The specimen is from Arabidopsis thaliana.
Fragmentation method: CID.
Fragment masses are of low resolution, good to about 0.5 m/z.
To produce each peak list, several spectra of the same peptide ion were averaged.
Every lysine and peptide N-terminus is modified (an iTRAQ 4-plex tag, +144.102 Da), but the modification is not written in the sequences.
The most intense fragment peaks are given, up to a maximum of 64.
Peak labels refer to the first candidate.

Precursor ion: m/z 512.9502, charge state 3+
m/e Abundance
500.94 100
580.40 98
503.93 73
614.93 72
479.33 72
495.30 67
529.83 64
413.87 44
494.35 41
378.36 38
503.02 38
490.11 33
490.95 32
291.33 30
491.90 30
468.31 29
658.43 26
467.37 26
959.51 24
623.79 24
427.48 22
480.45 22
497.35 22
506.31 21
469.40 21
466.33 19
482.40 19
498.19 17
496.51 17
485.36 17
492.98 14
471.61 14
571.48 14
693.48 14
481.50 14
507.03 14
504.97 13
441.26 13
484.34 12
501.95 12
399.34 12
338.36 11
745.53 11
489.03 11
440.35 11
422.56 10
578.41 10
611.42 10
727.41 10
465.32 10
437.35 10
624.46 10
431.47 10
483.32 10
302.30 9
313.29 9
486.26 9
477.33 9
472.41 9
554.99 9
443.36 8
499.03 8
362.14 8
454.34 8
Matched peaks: y1+ at 291.33, y2+ at 378.36, y3+ at 479.33, y4+ at 578.41, y5+ at 693.48, y7++ at 440.35, b5+ at 658.43, b6+ at 745.53, b8+ at 959.51, b9++ at 529.83, b10++ at 580.40, b6-H2O+ at 727.41, b7-H2O++ at 413.87, b10-H2O++ at 571.48, b11-H2O++ at 614.93, precursor-H2O+++ at 507.03
Suggested sequence: EAEAISVDVTSK
Confidence in the match: secure
Mods: only the fixed ones
Elemental formula: C60[13C]6H113N15[15N]2O24
Monoisotopic mass: 1535.8286 Da
Matched intensity: 36%
Bonds covered: 7 of 11
Protein match: Protein TIC110, chloroplastic (TIC110, Q8LPR9)
Taxon: Arabidopsis thaliana
Order taken from the database: E1-I5